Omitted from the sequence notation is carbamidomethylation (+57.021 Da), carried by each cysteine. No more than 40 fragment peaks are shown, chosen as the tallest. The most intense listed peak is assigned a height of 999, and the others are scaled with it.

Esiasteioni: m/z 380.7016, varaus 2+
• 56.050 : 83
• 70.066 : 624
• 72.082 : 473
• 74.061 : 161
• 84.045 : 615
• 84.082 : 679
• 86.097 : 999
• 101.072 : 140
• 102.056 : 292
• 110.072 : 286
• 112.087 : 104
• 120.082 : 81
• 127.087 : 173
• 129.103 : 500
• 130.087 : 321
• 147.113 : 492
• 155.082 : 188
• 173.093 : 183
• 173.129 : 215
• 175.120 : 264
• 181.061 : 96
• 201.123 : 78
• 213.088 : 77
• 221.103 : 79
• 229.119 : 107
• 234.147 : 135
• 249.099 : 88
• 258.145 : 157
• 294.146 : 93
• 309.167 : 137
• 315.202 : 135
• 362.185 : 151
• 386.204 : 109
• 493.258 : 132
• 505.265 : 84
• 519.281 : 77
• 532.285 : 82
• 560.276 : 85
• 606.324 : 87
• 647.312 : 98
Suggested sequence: PGSSREK
Probability correct: 0.60
Observed mass: 759.389 Da
Ion assignments: K-NH3 immonium 84.082; P immonium 70.066; E-H2O immonium 84.045; y1-H2O 129.103; y1 147.113; y1-NH3 130.087; E immonium 102.056; b2 155.082; a2 127.087; y2-H2O 258.145; R-NH3 immonium 112.087; y5 606.324; y4 519.281

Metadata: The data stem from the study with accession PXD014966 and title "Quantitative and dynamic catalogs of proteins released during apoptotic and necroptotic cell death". Organism(s): Homo sapiens. Urea denaturation and sonication, DTT reduction, iodoacetamide alkylation, LysC/trypsin overnight digestion, C18 StageTip cleanup; label-free LC-MS/MS on Orbitrap instruments. Experimental condition: time: 3 h; method: label-free. Enzyme: trypsin. The technique used to fragment the peptides was HCD.